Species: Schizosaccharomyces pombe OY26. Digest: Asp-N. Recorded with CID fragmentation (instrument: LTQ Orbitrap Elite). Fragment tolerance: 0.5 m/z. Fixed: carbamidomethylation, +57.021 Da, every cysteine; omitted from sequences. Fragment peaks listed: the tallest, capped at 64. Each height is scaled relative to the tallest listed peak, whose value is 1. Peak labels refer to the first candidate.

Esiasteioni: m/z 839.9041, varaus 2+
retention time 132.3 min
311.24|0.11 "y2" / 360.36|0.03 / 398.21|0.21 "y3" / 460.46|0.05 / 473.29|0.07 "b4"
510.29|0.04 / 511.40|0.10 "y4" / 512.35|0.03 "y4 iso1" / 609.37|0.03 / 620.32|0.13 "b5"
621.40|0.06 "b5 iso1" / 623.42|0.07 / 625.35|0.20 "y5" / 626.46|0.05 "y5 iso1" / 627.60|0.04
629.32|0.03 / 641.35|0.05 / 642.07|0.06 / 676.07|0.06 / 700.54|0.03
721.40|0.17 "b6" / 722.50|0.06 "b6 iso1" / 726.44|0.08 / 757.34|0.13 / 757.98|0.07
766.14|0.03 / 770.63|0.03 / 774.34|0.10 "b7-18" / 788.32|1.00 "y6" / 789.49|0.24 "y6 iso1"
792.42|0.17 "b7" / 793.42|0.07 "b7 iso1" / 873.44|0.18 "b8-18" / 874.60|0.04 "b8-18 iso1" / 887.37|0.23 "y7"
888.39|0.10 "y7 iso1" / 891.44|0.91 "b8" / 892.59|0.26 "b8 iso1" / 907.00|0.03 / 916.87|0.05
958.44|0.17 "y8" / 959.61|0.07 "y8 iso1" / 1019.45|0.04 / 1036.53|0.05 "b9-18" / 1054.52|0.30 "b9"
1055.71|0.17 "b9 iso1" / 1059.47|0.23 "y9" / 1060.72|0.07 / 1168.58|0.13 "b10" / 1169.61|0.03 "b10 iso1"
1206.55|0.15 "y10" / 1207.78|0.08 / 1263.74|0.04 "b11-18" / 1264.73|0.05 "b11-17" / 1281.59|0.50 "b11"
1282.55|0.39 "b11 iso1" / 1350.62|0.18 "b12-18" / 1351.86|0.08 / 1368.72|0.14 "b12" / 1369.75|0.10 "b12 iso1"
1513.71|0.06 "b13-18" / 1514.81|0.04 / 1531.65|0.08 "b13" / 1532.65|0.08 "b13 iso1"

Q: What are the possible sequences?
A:
  DFPLFTAVYNISYE (almost certain, 99%)

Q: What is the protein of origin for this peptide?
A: Glycerol-3-phosphate dehydrogenase [NAD(+)] 1 (gpd1, P21696), residues 345 to 358.